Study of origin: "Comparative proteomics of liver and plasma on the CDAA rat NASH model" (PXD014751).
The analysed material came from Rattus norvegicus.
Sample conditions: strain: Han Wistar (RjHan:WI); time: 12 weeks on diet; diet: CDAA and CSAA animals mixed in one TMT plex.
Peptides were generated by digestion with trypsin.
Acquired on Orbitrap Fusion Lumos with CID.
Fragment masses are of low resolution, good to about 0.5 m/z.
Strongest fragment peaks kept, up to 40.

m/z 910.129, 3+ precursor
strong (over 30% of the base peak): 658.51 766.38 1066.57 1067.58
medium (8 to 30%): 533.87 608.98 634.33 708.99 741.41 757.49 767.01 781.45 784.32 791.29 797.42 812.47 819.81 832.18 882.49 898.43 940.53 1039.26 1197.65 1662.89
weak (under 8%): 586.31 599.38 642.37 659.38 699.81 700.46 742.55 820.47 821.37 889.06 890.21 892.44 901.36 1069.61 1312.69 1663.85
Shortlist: {"[+229.1629]-AVEIVAQEM[+15.9949]VTDMPSTFEEK[+229.1629]": 0.99}
Mods: a TMT 6/10/11-plex tag on the N-terminus, oxidation on M9 and a TMT 6/10/11-plex tag on K20 | Elemental formula: C113[13C]8H196N24[15N]2O40S2 | Theoretical neutral mass: 2727.3753 Da | Matched intensity: 74% | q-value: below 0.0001
Fragment matches:
y7^2+	533.87
y8^2+	599.38
b9^2+	608.98
y3	634.33
b4	642.37
b10^2+	658.51
b11-18^2+	699.81
b11^2+	708.99
b5	741.41
b5 M+1	742.55
b12^2+	766.38
y4	781.45
b6	812.47
b13^2+	832.18
y5	882.49
b7	940.53
b17-18^2+	1039.26
y7	1066.57
y7 M+1	1067.58
b8	1069.61
y8	1197.65
y9	1312.69
b13	1662.89
b13 M+1	1663.85